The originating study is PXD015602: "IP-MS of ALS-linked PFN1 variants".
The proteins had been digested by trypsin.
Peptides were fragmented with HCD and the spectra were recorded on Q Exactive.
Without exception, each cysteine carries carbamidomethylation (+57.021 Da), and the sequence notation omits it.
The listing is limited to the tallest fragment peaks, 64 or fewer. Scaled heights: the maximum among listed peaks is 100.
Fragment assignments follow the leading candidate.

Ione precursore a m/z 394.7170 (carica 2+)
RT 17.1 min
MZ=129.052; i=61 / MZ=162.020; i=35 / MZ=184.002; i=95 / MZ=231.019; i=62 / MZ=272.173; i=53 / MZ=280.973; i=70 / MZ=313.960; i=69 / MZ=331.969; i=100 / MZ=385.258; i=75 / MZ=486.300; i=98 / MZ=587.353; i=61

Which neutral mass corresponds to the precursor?
Neutral mass: 787.419 Da; formula: (m/z − 1.00728) × 2.

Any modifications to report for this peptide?
No, none to report.

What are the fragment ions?
272.17 = y_2+ +PR | 385.26 = y_3+ +L | 486.30 = y_4+ +T | 587.35 = y_5+ +T

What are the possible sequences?
NSTTLPR
ID confidence: confident, 99%
Could also be: nothing close

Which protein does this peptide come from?
Vasodilator-stimulated phosphoprotein (VASP, P50552), residues 313 to 319.

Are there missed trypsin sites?
No missed sites.

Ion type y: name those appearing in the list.
y2, y3, y4 and y5.